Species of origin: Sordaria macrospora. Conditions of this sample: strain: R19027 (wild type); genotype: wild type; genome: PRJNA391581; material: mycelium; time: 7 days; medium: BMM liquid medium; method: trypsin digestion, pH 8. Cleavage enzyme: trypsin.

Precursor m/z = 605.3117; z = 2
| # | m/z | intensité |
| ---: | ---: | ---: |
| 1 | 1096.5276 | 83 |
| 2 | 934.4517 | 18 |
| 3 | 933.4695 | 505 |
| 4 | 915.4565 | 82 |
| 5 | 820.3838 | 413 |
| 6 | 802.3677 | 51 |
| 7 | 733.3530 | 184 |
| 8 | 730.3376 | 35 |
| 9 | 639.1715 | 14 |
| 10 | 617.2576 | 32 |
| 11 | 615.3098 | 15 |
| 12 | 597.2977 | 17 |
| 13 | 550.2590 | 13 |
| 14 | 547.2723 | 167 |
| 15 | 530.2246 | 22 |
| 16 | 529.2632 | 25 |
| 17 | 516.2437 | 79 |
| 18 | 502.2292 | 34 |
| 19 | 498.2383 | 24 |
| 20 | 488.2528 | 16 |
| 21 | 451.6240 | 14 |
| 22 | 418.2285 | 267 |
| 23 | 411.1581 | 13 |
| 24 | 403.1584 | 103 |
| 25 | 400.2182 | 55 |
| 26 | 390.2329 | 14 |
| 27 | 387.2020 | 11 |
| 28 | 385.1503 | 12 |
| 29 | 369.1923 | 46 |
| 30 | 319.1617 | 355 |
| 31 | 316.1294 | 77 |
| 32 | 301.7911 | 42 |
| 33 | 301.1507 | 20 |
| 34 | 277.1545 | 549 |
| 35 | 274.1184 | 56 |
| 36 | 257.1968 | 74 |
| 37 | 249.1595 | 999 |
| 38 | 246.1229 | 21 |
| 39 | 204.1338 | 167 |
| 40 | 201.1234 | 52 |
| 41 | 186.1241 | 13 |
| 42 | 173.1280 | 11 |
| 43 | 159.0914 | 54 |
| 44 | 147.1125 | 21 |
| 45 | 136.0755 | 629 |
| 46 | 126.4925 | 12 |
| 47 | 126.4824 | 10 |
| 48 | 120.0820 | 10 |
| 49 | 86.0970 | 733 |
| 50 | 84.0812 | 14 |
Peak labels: 147.1125 is y1, 204.1338 is y2, 319.1617 is y3, 418.2285 is y4, 547.2723 is y5, 733.3530 is y6, 820.3838 is y7, 933.4695 is y8, 1096.5276 is y9, 277.1545 is b2, 390.2329 is b3, 186.1241 is y2-H2O, 301.1507 is y3-H2O, 400.2182 is y4-H2O, 529.2632 is y5-H2O, 802.3677 is y7-H2O, 915.4565 is y8-H2O, 249.1595 is a2, 173.1280 is int. LS-CO, 201.1234 is int. LS, 246.1229 is int. SW-CO, 274.1184 is int. SW, 316.1294 is int. WE, 369.1923 is int. LSW-H2O, 385.1503 is int. SWE-H2O, 387.2020 is int. LSW, 403.1584 is int. SWE, 502.2292 is int. SWEV, 516.2437 is int. LSWE, 530.2246 is int. WEVN[Deamidated], 84.0812 is immonium K-NH3, 86.0970 is immonium L/I, 136.0755 is immonium Y, 159.0914 is immonium W
Rank 1: IYLSWEVN[Deamidated]GK
Match confidence: 0.99
Mods: deamidation on N8 | Elemental formula: C57H84N12O17 | Theoretical neutral mass: 1208.6077 Da | Backbone bonds with an ion: 9 of 9 | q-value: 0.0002 | Protein match: catechol O-methyltransferase (SMACR_03043, A0A8S8ZNT0) | Measured neutral mass: 1208.609 Da | Stretches of unproven order: none